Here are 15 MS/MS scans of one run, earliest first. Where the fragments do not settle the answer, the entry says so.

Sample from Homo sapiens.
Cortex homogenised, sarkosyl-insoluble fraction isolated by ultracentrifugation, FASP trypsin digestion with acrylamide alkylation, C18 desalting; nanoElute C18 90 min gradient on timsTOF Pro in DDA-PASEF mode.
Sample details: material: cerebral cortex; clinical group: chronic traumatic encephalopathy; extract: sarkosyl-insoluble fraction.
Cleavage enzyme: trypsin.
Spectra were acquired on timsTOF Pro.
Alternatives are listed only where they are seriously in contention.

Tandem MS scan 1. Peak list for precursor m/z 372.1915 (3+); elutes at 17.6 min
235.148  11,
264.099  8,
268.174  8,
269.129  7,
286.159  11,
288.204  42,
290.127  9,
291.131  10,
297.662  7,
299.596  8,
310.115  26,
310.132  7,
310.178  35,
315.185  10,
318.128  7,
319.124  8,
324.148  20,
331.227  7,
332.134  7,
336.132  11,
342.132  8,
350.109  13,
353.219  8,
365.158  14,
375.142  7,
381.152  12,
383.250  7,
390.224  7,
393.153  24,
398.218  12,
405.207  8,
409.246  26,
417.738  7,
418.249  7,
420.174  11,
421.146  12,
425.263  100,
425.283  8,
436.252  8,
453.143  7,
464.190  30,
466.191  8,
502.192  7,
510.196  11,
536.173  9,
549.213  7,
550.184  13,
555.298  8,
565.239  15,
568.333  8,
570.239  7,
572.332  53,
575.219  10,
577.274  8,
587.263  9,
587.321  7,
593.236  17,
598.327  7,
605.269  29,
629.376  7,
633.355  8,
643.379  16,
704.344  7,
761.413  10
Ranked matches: {"T(-h2o)DHGAEIVYK": "55%", "TD(-h2o)HGAEIVYK": "35%"}
These differ only in where the modification sits.
Peak assignments for the leading candidate: 310.18 y2, 464.19 b5, 409.25 y3, 310.12 DHG internal, 393.15 b4, 593.24 b6, 565.24 a6, 365.16 a4, 381.15 DHGA internal, 336.13 b3, 575.22 b6-H2O, 375.14 b4-H2O, 390.22 y7^2

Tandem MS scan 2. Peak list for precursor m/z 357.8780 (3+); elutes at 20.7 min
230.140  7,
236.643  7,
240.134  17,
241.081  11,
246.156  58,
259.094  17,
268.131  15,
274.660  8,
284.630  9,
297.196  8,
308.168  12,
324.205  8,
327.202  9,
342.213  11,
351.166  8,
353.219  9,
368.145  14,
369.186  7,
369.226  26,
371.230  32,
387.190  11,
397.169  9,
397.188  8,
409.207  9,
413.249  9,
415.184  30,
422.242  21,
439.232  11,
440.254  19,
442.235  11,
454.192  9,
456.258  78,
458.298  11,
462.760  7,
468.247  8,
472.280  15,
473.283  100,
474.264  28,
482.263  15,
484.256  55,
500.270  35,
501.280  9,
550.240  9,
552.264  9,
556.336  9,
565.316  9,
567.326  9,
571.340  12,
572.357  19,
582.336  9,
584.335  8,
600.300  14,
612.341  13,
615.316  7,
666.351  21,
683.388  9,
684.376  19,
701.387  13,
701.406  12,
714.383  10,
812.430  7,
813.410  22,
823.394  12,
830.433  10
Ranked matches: {"LKEEVNIAR": "99%"}
Peak assignments: 473.28 y4, 456.26 y4-NH3, 246.16 y2, 500.27 b4, 371.23 b3, 813.41 y7-NH3, 440.25 b8-H2O^2, 572.36 y5, 684.38 y6-NH3, 259.09 EE internal, 482.26 b4-H2O, 472.28 a4, 701.39 y6, 387.19 KEE internal, 342.21 y3-NH3, 241.08 EE-H2O internal, 830.43 y7, 353.22 b3-H2O, 683.39 y6-H2O, 327.20 VNI internal, 812.43 y7-H2O

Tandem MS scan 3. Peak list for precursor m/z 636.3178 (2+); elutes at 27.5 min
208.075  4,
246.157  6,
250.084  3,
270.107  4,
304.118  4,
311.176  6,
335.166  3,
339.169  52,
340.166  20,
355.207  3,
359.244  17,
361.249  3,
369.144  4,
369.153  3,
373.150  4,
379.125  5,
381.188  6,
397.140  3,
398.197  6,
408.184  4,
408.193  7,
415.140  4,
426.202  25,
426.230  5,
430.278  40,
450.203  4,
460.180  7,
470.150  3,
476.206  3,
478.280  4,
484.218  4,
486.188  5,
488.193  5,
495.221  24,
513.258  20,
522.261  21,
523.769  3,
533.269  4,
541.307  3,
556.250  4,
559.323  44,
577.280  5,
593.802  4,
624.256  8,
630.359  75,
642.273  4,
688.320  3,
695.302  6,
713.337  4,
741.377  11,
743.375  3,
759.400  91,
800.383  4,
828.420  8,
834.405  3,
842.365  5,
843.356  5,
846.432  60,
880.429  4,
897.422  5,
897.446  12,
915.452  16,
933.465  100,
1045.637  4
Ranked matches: {"(pyro)-EVQSSEAEALAR": "70%"}
Peak assignments: 933.47 y9, 759.40 y7, 630.36 y6, 846.43 y8, 339.17 b3, 559.32 y5, 430.28 y4, 426.20 b4, 495.22 b5-H2O, 522.26 y10-H2O^2, 359.24 y3, 915.45 y9-H2O, 741.38 y7-H2O, 624.26 b6-H2O, 828.42 y8-H2O, 695.30 b7-H2O, 311.18 a3, 246.16 y2, 842.37 b8, 642.27 b6, 408.18 b4-H2O, 541.31 y5-H2O

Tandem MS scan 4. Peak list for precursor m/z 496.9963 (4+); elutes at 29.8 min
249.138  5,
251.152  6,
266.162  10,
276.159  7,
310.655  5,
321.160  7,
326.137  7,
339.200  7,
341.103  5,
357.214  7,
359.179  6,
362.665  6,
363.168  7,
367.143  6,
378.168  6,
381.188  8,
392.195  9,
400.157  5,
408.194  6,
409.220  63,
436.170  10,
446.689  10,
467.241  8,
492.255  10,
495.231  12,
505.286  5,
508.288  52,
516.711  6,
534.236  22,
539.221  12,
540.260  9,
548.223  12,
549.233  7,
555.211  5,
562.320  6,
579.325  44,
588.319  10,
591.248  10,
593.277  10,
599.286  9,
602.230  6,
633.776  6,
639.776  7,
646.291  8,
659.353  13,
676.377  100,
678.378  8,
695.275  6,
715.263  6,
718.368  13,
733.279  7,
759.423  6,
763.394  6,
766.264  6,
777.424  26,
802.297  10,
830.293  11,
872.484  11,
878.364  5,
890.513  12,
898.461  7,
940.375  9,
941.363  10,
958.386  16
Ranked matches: {"KHN(deam)NC(pam)MASHLTPAVYAR": "75%", "KHNN(deam)C(pam)MASHLTPAVYAR": "20%"}
These differ only in where the modification sits.
Peak assignments for the leading candidate: 676.38 y6, 409.22 y3, 508.29 y4, 579.33 y5, 777.42 y7, 958.39 b8, 659.35 y6-NH3, 548.22 b9^2, 890.51 y8, 539.22 b9-H2O^2, 495.23 b4, 941.36 b8-NH3, 266.16 b2, 940.38 b8-H2O, 392.20 y3-NH3, 646.29 b11-H2O^2, 381.19 b3, 326.14 b5-H2O^2, 251.15 HL internal, 249.14 b2-NH3, 505.29 y9-H2O^2

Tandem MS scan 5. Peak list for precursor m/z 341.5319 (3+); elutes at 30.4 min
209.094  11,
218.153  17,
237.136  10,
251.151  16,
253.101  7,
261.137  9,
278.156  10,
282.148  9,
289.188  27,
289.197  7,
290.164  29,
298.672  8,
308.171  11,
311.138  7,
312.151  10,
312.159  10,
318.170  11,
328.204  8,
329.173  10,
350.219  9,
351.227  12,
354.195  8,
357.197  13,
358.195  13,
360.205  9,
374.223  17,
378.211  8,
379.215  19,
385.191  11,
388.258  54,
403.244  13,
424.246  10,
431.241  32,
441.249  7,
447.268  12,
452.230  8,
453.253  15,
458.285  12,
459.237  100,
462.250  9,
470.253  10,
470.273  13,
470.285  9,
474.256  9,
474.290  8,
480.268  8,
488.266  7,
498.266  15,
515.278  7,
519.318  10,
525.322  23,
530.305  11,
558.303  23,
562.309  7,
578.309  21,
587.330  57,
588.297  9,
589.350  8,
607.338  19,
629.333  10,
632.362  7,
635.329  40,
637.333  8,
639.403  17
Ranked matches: {"GFT(-h2o)PLHVAAK": "85%"}
Peak assignments: 388.26 y4, 635.33 b6, 431.24 T(-h2o)PLH internal, 289.19 y3, 525.32 y5, 607.34 a6, 218.15 y2, 498.27 b5, 357.20 a4, 385.19 b4, 308.17 HVA internal, 318.17 b6^2, 350.22 LHV internal, 480.27 b5-H2O, 589.35 PLHVAA internal, 441.25 FT(-h2o)PL internal

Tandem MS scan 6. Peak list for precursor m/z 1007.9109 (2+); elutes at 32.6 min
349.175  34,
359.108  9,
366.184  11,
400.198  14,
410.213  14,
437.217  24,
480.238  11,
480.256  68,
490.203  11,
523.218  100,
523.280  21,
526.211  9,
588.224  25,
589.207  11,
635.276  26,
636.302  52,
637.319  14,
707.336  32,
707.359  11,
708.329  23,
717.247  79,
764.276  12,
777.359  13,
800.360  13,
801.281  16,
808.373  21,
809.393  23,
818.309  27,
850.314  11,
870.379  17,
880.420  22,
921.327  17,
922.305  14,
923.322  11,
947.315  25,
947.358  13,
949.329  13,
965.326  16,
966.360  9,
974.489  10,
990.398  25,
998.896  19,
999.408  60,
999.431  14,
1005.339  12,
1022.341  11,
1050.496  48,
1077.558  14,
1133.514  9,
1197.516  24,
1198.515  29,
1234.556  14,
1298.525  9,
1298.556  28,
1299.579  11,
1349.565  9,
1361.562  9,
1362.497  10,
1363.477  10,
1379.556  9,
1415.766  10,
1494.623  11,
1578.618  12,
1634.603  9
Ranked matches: {"HLDAC(triox)ETM(ox)GNATAIC(pam)SDK": "90%"}
Peak assignments: 523.22 y4, 717.25 b6, 999.41 prec-NH3^2, 636.30 y5, 1050.50 y10, 349.18 y3, 707.34 y6, 1198.52 y11+i, 1298.56 y12, 818.31 b7, 947.32 b8-H2O, 437.22 b4, 1197.52 y11, 808.37 y7, 998.90 prec-H2O^2, 965.33 b8, 1578.62 y14, 1022.34 b9, 366.18 b3, 1362.50 b13-NH3

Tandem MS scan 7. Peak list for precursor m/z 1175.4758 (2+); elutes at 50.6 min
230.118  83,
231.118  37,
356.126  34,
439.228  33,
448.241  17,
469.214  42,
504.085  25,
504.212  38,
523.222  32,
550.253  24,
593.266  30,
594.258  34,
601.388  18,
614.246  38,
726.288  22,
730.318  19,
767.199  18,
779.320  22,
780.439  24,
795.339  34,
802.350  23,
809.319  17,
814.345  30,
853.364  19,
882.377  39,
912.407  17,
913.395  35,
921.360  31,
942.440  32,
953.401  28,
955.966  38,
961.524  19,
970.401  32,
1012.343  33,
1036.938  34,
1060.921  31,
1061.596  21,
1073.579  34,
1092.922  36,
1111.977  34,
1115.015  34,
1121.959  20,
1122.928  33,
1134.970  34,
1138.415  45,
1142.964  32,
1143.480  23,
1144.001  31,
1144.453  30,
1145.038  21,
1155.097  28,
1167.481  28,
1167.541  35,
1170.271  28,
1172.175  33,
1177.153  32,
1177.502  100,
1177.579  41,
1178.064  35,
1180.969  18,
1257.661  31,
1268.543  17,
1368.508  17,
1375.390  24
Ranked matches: unassigned

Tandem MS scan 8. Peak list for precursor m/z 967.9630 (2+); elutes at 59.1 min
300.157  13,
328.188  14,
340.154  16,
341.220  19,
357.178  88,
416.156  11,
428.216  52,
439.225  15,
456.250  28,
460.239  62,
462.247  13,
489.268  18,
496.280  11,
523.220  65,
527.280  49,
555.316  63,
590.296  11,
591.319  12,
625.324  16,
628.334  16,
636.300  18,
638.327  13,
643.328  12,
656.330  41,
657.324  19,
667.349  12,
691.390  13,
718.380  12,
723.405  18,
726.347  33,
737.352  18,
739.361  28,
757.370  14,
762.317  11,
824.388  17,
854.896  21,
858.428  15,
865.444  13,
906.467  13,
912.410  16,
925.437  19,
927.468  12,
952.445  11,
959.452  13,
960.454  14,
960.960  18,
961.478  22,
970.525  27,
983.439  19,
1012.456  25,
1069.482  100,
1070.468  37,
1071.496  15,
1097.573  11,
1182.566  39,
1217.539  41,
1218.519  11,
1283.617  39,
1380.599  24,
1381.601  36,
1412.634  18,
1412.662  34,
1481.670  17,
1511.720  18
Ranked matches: {"VQEVVYFSAADHEPESK": "99%"}
Peak assignments: 357.18 b3, 555.32 b5, 460.24 y4, 1217.54 y11, 1070.47 y10, 1381.60 y12+i, 726.35 y6, 456.25 b4, 1380.60 y12, 983.44 y9, 912.41 y8, 340.15 b3-NH3, 439.23 b4-NH3, 328.19 EVV internal, 865.44 b7, 959.45 prec-NH3^2, 718.38 b6

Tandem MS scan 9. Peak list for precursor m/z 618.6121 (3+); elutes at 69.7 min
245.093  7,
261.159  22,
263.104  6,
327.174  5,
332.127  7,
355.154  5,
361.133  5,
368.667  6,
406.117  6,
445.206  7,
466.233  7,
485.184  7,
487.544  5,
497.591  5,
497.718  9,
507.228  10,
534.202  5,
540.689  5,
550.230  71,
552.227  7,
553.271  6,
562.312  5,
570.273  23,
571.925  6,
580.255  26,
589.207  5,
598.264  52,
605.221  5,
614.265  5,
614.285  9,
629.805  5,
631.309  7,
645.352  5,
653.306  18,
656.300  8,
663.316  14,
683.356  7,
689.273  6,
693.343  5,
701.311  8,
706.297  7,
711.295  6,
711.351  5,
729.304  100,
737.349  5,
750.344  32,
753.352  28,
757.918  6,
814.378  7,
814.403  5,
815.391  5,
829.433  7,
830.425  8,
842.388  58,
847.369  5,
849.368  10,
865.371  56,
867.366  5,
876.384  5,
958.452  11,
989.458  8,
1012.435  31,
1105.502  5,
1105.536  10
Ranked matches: {"MHESLMLFDSIC(pam)N(deam)NK": "85%", "MHESLMLFDSIC(pam)NN(deam)K": "15%"}
These differ only in where the modification sits.
Peak assignments for the leading candidate: 729.30 b6, 550.23 y4, 842.39 b7, 865.37 y7, 598.26 b5, 750.34 y6, 1012.44 y8, 580.26 b5-H2O, 570.27 a5, 261.16 y2, 663.32 y5, 507.23 MLFD internal, 497.72 y8-H2O^2, 989.46 b8, 701.31 a6, 485.18 b4, 263.10 FD internal, 711.30 b6-H2O

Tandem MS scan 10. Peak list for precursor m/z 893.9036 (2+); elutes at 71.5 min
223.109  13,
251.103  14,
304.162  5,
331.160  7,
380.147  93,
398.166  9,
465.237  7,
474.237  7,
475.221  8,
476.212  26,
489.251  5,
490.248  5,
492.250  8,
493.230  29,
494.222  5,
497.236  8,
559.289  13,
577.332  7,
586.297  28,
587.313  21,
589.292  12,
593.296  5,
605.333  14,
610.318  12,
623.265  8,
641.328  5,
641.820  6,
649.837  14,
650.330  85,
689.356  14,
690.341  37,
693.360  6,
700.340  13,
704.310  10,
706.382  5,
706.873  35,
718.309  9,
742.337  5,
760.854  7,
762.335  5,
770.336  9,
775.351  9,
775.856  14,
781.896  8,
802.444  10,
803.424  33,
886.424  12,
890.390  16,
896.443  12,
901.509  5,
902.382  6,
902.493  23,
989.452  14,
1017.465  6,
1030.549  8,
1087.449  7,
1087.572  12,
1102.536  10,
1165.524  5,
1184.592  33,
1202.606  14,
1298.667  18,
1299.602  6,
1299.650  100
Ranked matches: {"SKDYEFMWNPHLGY": "90%"}
Peak assignments: 586.30 y5, 476.21 b4-H2O, 700.34 y6, 886.42 y7, 770.34 b6, 718.31 b11^2, 623.27 b5, 1087.45 b8, 331.16 b3, 1017.47 y8, 489.25 y4, 742.34 a6, 494.22 b4

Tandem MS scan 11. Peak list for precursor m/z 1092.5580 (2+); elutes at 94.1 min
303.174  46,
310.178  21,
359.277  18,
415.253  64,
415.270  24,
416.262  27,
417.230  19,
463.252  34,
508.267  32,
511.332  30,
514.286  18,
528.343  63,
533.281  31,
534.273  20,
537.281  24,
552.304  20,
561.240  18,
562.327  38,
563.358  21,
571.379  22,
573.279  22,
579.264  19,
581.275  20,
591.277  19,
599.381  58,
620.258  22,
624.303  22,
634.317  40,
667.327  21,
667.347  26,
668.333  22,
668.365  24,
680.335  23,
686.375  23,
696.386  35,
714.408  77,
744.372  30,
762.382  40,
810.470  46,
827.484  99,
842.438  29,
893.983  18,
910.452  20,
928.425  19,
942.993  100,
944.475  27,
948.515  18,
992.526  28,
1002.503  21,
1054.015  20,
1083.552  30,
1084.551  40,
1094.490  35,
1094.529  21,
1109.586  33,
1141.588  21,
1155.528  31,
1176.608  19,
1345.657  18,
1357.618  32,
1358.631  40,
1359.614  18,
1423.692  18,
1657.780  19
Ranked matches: no peptide assigned

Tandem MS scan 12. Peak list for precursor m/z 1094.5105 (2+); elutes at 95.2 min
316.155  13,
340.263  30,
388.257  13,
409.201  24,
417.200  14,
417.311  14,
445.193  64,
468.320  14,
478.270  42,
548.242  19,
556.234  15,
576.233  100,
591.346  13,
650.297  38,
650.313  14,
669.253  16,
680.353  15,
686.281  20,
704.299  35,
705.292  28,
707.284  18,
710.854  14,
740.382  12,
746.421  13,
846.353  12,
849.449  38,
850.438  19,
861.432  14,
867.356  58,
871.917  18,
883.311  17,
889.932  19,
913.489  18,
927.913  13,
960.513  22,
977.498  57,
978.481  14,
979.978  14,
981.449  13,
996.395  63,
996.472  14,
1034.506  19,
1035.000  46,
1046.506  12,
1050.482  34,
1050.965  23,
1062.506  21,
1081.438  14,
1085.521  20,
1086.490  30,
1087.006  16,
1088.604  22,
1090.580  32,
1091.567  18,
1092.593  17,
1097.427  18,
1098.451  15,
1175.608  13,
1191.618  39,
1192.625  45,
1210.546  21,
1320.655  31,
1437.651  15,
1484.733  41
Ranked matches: {"SDLEMQYETLQEELM(ox)ALK isolated at M+1": "60%", "SDLEMQYETLQ(deam)EELM(ox)ALK": "30%"}
Either deamidation, or the instrument picked a heavier isotope.
Peak assignments for the leading candidate: 576.23 b5, 445.19 b4, 996.40 b8, 867.36 b7, 977.50 y8, 1192.63 y10+i, 478.27 y4, 1191.62 y10, 849.45 y7, 704.30 b6, 1050.48 y17^2, 1090.58 y9, 1320.66 y11, 1210.55 b10, 1085.52 prec-NH3^2, 686.28 b6-H2O, 548.24 a5, 1097.43 b9, 871.92 y14^2, 417.20 a4, 316.16 b3, 591.35 y5, 927.91 y15-NH3^2

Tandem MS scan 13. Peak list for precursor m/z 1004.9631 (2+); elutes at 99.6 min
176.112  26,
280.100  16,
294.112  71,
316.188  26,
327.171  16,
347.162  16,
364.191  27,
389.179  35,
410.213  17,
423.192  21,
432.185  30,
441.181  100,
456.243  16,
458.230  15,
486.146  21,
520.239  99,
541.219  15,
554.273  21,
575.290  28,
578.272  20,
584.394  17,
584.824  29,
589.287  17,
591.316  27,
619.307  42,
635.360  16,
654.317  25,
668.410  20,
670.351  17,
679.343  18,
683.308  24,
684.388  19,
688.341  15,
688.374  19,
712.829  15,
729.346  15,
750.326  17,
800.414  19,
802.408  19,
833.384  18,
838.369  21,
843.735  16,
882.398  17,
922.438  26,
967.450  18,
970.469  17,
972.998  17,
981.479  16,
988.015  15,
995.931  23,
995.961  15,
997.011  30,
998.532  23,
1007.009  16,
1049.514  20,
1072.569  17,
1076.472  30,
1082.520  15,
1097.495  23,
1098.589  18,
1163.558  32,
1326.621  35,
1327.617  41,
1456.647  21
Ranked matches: {"DLYQVSNTELYEIFTC(pam)": "90%"}
Peak assignments: 441.18 y3, 520.24 b4, 294.11 y2, 619.31 b5, 1327.62 b11+i, 1326.62 b11, 1163.56 b10, 591.32 a5, 364.19 a3, 683.31 y5, 995.96 prec-H2O^2

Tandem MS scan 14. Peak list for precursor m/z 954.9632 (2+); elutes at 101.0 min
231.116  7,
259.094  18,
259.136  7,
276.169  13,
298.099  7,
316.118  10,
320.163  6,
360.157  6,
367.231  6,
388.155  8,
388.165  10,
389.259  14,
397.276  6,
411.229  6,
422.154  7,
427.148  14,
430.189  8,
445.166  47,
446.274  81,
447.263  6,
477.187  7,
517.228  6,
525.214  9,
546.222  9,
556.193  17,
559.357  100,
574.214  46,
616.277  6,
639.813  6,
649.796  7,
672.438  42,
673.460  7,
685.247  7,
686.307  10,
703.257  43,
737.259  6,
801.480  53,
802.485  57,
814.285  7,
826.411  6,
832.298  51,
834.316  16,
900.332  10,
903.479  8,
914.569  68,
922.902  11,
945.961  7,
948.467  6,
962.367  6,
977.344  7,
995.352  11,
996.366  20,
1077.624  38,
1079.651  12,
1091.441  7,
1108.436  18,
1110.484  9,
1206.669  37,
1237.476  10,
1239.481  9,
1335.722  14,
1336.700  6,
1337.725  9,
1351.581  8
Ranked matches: {"(pyro)-EFEGEEEYLEILGITR": "75%"}
Peak assignments: 559.36 y5, 446.27 y4, 914.57 y8, 801.48 y7, 832.30 b7, 445.17 b4, 574.21 b5, 703.26 b6, 672.44 y6, 1077.62 y9, 1206.67 y10, 259.09 EE internal, 1108.44 b9, 556.19 b5-H2O, 1335.72 y11, 276.17 y2, 995.35 b8, 1237.48 b10, 546.22 a5, 388.16 b3, 685.25 b6-H2O, 977.34 b8-H2O, 945.96 prec-H2O^2, 231.12 a2, 422.15 EEY internal, 259.14 y2-NH3, 814.29 b7-H2O, 360.16 a3

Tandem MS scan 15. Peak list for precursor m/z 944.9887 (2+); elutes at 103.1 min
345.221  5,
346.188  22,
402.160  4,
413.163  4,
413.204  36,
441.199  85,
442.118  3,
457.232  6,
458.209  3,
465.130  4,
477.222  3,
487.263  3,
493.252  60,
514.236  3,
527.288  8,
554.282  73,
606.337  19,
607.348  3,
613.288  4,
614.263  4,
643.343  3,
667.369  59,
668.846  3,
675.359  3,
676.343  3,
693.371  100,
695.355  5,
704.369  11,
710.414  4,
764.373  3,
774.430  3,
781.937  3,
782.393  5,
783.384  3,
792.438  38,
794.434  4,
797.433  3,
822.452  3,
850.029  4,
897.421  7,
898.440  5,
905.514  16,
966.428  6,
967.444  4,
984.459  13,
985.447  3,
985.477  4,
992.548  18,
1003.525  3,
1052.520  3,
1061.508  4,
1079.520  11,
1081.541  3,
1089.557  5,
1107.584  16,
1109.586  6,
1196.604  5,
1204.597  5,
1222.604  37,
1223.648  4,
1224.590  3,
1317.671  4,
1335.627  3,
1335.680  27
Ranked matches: {"(pyro)-ETDLLLDDSLVSIFGNR": "75%"}
Peak assignments: 693.37 y6, 441.20 b4, 554.28 b5, 493.25 y4, 667.37 b6, 792.44 y7, 1222.60 y11, 413.20 a4, 1335.68 y12, 346.19 y3, 606.34 y5, 992.55 y9, 905.51 y8, 1107.58 y10, 984.46 b9, 1079.52 b10-H2O, 897.42 b8, 457.23 LLDD internal, 966.43 b9-H2O, 1089.56 y10-H2O, 1196.60 b11, 782.39 b7, 1204.60 y11-H2O, 1317.67 y12-H2O, 675.36 y6-H2O, 676.34 y6-NH3, 774.43 y7-H2O, 764.37 b7-H2O